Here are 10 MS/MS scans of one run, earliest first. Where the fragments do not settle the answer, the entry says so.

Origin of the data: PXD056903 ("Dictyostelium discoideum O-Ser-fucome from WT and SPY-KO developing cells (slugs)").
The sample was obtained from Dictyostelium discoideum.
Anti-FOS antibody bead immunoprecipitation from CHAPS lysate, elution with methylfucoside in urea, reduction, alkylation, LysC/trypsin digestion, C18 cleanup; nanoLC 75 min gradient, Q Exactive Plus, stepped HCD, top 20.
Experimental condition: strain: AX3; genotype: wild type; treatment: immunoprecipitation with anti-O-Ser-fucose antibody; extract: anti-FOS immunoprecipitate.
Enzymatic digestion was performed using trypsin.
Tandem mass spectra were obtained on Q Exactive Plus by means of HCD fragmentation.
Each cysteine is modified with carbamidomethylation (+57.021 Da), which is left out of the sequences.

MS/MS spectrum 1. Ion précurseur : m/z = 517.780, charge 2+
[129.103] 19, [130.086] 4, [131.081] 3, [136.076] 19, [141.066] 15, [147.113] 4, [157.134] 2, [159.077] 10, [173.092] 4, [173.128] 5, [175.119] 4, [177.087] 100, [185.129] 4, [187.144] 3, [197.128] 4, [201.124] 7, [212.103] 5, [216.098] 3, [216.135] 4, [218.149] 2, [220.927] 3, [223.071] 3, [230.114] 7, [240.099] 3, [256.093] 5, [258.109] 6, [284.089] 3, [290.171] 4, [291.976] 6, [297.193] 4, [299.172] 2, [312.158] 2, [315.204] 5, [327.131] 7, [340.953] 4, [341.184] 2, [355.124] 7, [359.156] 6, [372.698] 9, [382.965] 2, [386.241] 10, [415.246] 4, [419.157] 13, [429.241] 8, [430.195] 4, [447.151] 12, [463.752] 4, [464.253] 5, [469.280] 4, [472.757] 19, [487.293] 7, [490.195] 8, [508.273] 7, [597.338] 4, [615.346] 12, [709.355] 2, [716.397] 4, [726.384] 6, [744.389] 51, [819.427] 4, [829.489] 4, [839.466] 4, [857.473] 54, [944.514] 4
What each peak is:
m/z 159.077: y2-18
m/z 173.092: internal AT
m/z 173.128: internal IS-28
m/z 177.087: y2
m/z 201.124: internal IS
m/z 212.103: internal TQ-18
m/z 216.135: b2
m/z 230.114: internal TQ
m/z 240.099: internal QE-18
m/z 258.109: internal QE
m/z 290.171: y3
m/z 297.193: b3-18
m/z 299.172: b6-18(2+)
m/z 315.204: b3
m/z 359.156: internal TQE
m/z 372.698: b7(2+)
m/z 386.241: b4
m/z 429.241: b8(2+)
m/z 430.195: internal ATQE
m/z 463.752: b9-18(2+)
m/z 464.253: b9-18(2+) iso1
m/z 469.280: b5-18
m/z 472.757: b9(2+)
m/z 487.293: b5
m/z 508.273: precursor-18(2+)
m/z 597.338: b6-18
m/z 615.346: b6
m/z 716.397: a7
m/z 726.384: b7-18
m/z 744.389: b7
m/z 839.466: b8-18
m/z 857.473: b8
m/z 944.514: b9
Peptide call: KSVATQEISA isolated at M+1
Probability: 99%
Formula: C43H76N12O17
Backbone bonds with an ion: 8 of 9
Precursor neutral mass: 1033.545 Da (M+1 peak)

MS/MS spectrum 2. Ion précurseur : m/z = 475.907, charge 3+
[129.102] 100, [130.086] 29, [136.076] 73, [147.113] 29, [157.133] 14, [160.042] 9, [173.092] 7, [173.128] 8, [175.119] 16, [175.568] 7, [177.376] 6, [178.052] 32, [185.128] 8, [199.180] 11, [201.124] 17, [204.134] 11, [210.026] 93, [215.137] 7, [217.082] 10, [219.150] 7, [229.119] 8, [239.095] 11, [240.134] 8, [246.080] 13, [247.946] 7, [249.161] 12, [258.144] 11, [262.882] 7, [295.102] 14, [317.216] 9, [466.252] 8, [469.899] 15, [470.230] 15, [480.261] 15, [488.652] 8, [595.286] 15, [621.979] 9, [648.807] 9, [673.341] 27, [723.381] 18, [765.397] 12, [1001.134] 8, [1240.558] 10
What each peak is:
m/z 173.092: b3(2+)
m/z 175.119: y1
m/z 469.899: precursor-17(3+)
m/z 470.230: precursor-17(3+) iso1
m/z 480.261: y4
m/z 595.286: y5
m/z 648.807: y11(2+)
m/z 723.381: y6
Peptide call: KTDDIEKDSAFR isolated at M+1
Probability: 90%
Formula: C60H97N17O23
Backbone bonds with an ion: 6 of 11
Precursor neutral mass: 1424.699 Da (M+1 peak)

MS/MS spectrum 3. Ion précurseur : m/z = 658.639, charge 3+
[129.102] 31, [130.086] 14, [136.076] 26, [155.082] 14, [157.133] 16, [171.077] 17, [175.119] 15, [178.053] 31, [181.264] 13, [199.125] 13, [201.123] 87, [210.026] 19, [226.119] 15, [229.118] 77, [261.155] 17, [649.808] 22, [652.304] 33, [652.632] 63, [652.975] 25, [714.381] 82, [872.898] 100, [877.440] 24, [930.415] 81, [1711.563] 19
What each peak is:
m/z 129.102: y1-18
m/z 130.086: y1-17
m/z 136.076: immonium Y
m/z 155.082: internal GP
m/z 201.123: a2
m/z 229.118: b2
m/z 261.155: y3
m/z 652.304: precursor-18(3+)
m/z 652.632: precursor-17(3+)
m/z 714.381: y8
m/z 872.898: y18(2+)
m/z 877.440: y9
m/z 930.415: y19(2+)
Peptide call: IDGSDAQHSNAYGPGLEGGK isolated at M+1
Probability: 90%
Formula: C82H125N25O32
Backbone bonds with an ion: 5 of 19
Precursor neutral mass: 1972.895 Da (M+1 peak)

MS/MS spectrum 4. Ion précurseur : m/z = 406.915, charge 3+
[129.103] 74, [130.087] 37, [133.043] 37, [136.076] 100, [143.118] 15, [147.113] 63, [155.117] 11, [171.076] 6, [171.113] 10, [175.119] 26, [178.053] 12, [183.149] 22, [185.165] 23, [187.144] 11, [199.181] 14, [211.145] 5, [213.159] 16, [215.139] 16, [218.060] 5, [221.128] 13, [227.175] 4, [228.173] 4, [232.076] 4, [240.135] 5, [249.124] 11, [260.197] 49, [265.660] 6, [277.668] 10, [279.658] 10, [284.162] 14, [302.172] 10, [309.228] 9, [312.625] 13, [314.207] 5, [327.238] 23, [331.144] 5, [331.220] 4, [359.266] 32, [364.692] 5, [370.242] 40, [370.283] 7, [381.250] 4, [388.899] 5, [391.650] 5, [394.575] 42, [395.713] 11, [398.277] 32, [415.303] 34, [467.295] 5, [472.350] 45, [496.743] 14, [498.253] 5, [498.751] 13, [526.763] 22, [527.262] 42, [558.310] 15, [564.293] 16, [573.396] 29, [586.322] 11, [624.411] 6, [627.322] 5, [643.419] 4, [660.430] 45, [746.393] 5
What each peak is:
m/z 129.103: y1-18
m/z 130.087: y1-17
m/z 133.043: immonium C(cam)
m/z 147.113: y1
m/z 155.117: b3-18(2+)
m/z 211.145: b2-17
m/z 228.173: b2
m/z 260.197: y2
m/z 279.658: b5(2+)
m/z 284.162: internal STL-18
m/z 302.172: internal STL
m/z 309.228: b3-18
m/z 314.207: internal TLV
m/z 327.238: b3
m/z 331.144: internal VAC
m/z 359.266: y3
m/z 364.692: b7-18(2+)
m/z 370.283: a4
m/z 381.250: b4-17
m/z 398.277: b4
m/z 472.350: y4
m/z 558.310: b5
m/z 573.396: y5
m/z 627.322: b6-18
m/z 660.430: y6
m/z 746.393: b7
Peptide call: KVVACSTLVIK isolated at M+1
Probability: 99%
Formula: C54H100N14O15S
Backbone bonds with an ion: 9 of 10
Precursor neutral mass: 1217.723 Da (M+1 peak)

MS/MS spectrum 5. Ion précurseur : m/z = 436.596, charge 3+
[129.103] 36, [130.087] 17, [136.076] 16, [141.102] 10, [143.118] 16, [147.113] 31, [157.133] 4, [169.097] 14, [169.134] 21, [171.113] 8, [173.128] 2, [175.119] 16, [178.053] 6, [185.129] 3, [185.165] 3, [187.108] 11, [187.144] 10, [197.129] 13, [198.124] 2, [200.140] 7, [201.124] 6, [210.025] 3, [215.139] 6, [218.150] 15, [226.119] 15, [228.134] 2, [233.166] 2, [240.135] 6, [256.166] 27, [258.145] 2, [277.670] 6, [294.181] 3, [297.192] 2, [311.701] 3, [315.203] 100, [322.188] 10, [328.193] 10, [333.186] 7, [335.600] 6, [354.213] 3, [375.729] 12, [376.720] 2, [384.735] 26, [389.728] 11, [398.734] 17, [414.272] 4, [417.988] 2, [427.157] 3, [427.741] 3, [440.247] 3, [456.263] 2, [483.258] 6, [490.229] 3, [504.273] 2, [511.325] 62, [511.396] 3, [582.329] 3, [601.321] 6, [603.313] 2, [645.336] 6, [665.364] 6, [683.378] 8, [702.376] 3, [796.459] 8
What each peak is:
m/z 129.103: y1-18
m/z 130.087: y1-17
m/z 147.113: y1
m/z 169.097: b3-17(2+)
m/z 169.134: internal PV-28
m/z 187.144: internal TI-28
m/z 197.129: internal PV
m/z 198.124: a2
m/z 200.140: y2-18
m/z 201.124: y2-17
m/z 215.139: internal TI
m/z 218.150: y2
m/z 226.119: b2
m/z 240.135: internal KE-18
m/z 256.166: y5(2+)
m/z 258.145: internal KE
m/z 294.181: internal PVP
m/z 297.192: y3-18
m/z 315.203: y3
m/z 333.186: b6-18(2+)
m/z 354.213: b3
m/z 389.728: b7-18(2+)
m/z 398.734: b7(2+)
m/z 414.272: y4
m/z 483.258: b4
m/z 511.325: y5
m/z 582.329: b5
m/z 665.364: b6-18
m/z 683.378: b6
m/z 796.459: b7
Peptide call: PQKEVTIPVPAK isolated at M+1
Probability: 99%
Formula: C60H103N15O17
Backbone bonds with an ion: 10 of 11
Precursor neutral mass: 1306.766 Da (M+1 peak)

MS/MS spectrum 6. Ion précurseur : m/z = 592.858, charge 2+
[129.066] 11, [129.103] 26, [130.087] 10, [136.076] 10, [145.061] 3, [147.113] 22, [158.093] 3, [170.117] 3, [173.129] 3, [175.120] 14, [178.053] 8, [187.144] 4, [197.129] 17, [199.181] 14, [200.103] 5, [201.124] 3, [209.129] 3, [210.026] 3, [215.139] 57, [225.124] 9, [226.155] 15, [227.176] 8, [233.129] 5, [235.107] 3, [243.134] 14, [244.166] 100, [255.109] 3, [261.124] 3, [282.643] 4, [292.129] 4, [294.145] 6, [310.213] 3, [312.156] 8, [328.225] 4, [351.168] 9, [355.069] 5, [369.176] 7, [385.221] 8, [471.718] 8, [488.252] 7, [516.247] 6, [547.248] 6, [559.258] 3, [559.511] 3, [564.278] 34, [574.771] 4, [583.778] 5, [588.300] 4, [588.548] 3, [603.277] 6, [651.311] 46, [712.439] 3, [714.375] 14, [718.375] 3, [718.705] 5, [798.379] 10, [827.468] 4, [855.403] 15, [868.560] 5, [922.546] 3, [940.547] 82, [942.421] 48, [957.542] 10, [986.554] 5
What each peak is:
m/z 129.103: y1-18
m/z 130.087: y1-17
m/z 147.113: y1
m/z 199.181: a2
m/z 226.155: y2-18
m/z 227.176: b2
m/z 244.166: y2
m/z 310.213: b3-18
m/z 328.225: b3
m/z 385.221: internal IDR
m/z 712.439: b6
m/z 922.546: b8-18
m/z 940.547: b8
m/z 957.542: y8
Peptide call: LLTIDRLDPK isolated at M+1
Probability: 98%
Formula: C53H94N14O16
Backbone bonds with an ion: 5 of 9
Precursor neutral mass: 1183.701 Da (M+1 peak)

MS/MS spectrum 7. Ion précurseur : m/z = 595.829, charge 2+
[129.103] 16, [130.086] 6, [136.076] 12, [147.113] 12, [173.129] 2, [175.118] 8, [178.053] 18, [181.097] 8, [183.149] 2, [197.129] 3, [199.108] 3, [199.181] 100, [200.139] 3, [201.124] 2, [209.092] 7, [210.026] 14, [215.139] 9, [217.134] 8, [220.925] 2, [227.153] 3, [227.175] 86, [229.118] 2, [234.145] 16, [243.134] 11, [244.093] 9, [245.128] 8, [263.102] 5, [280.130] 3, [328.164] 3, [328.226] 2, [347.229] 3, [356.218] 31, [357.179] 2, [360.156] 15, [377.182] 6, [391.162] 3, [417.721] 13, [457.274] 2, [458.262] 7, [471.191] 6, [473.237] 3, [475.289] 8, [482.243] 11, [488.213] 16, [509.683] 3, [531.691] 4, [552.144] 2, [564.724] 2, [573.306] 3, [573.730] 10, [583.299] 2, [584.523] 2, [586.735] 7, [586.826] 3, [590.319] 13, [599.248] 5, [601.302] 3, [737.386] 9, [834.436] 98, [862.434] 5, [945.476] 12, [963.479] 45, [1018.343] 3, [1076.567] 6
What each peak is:
m/z 129.103: y1-18
m/z 130.086: y1-17
m/z 147.113: y1
m/z 173.129: internal LS-28
m/z 199.181: a2
m/z 201.124: internal LS
m/z 215.139: internal LE-28
m/z 217.134: internal PF-28
m/z 227.175: b2
m/z 234.145: y2
m/z 243.134: internal LE
m/z 244.093: internal DQ
m/z 245.128: internal PF
m/z 263.102: internal FD
m/z 328.226: a3
m/z 347.229: y3
m/z 356.218: b3
m/z 357.179: internal DQL
m/z 360.156: internal PFD
m/z 391.162: internal FDQ
m/z 417.721: y7(2+)
m/z 457.274: y4-18
m/z 458.262: y4-17
m/z 473.237: y8-18(2+)
m/z 475.289: y4
m/z 482.243: y8(2+)
m/z 488.213: internal PFDQ
m/z 590.319: y5
m/z 601.302: internal PFDQL
m/z 737.386: y6
m/z 834.436: y7
m/z 945.476: y8-18
m/z 963.479: y8
m/z 1076.567: y9
Peptide call: ILEPFDQLSK isolated at M+1
Probability: 99%
Formula: C55H88N12O17
Backbone bonds with an ion: 9 of 9
Precursor neutral mass: 1189.643 Da (M+1 peak)

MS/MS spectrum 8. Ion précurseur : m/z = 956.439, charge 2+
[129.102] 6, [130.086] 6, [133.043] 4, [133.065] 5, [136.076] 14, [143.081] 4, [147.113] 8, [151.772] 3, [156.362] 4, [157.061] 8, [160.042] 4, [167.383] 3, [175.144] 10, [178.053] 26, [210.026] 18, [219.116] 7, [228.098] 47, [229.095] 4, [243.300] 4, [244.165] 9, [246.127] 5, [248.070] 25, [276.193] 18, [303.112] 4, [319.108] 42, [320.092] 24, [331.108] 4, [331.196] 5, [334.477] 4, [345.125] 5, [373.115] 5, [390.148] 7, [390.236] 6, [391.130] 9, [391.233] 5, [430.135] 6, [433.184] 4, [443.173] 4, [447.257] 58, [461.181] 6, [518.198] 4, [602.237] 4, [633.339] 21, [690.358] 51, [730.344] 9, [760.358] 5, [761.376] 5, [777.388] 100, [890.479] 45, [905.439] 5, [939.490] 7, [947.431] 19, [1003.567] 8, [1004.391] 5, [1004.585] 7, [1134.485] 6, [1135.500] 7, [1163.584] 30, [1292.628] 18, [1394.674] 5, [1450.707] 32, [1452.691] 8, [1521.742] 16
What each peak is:
m/z 136.076: immonium Y
m/z 229.095: internal GGGG
m/z 633.339: y7
m/z 690.358: y8
m/z 760.358: y9-17
m/z 777.388: y9
m/z 947.431: precursor-17(2+)
m/z 1134.485: b9
Peptide call: KDRDNYNNNSGGGGSSIR isolated at M+1
Probability: 60%
Precursor neutral mass: 1910.863 Da (M+1 peak)

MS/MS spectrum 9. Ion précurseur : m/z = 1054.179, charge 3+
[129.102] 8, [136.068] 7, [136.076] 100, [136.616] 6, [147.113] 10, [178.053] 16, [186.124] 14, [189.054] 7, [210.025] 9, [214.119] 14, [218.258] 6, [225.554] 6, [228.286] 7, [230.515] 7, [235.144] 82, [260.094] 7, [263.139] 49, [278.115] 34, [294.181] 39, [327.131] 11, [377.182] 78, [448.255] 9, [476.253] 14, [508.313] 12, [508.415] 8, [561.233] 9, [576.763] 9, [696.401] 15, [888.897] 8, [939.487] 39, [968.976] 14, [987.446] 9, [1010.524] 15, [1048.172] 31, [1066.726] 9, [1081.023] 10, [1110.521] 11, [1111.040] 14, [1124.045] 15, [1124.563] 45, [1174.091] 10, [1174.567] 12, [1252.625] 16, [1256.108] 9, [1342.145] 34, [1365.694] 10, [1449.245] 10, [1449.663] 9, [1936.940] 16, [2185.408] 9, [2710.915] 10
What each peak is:
m/z 129.102: y1-18
m/z 136.076: immonium Y
m/z 147.113: y1
m/z 186.124: internal NV-28
m/z 214.119: internal NV
m/z 235.144: a2
m/z 263.139: b2
m/z 278.115: internal YN
m/z 294.181: y2
m/z 327.131: internal PGGD
m/z 377.182: b3
m/z 448.255: a4
m/z 476.253: b4
m/z 508.313: y4
m/z 696.401: y6
m/z 888.897: b17-17(2+)
m/z 939.487: y9
m/z 1010.524: y10
m/z 1110.521: b21(2+)
m/z 1124.045: y22(2+)
m/z 1124.563: y11
m/z 1252.625: y12
m/z 1342.145: y26(2+)
m/z 1365.694: y13
Peptide call: VYNVSSYVSSHPGGDMILQNAGGESTTLFK isolated at M+2
Probability: 90%
Formula: C138H212N36O47S
Backbone bonds with an ion: 13 of 29
Precursor neutral mass: 3159.515 Da (M+2 peak)

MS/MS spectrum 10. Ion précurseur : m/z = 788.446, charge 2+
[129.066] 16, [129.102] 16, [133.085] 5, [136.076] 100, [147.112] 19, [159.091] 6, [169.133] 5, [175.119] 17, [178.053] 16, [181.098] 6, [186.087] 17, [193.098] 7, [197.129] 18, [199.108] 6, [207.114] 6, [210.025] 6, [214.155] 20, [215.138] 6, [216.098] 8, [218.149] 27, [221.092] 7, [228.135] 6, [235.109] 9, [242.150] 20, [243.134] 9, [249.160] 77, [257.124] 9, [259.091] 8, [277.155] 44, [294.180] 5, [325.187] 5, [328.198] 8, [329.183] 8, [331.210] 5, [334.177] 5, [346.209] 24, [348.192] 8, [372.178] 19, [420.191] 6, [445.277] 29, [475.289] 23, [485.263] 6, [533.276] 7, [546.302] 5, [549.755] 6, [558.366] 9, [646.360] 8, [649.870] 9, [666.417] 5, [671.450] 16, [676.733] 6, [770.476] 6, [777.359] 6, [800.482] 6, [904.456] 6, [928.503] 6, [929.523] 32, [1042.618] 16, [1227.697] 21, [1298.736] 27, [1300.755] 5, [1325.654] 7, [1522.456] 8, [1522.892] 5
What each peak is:
m/z 129.066: internal AG
m/z 129.102: y1-18
m/z 136.076: immonium Y
m/z 147.112: y1
m/z 186.087: internal GQ
m/z 207.114: internal YA-28
m/z 214.155: internal QI-28
m/z 215.138: internal IE-28
m/z 218.149: y2
m/z 228.135: internal VQ
m/z 235.109: internal YA
m/z 242.150: internal QI
m/z 243.134: internal IE
m/z 249.160: a2
m/z 257.124: internal AGQ
m/z 259.091: internal EE
m/z 277.155: b2
m/z 328.198: y3-18
m/z 329.183: y3-17
m/z 346.209: y3
m/z 348.192: b3
m/z 372.178: internal IEE
m/z 420.191: internal YAGQ
m/z 445.277: y4
m/z 485.263: internal IEEL
m/z 533.276: b5
m/z 558.366: y5
m/z 646.360: b6
m/z 649.870: y12(2+)
m/z 671.450: y6
m/z 800.482: y7
m/z 904.456: b8
m/z 929.523: y8
m/z 1042.618: y9
m/z 1227.697: y11
m/z 1298.736: y12
Peptide call: IYAGQIEELIVQAK isolated at M+1
Probability: 99%
Formula: C72H119N17O22
Backbone bonds with an ion: 11 of 13
Precursor neutral mass: 1574.877 Da (M+1 peak)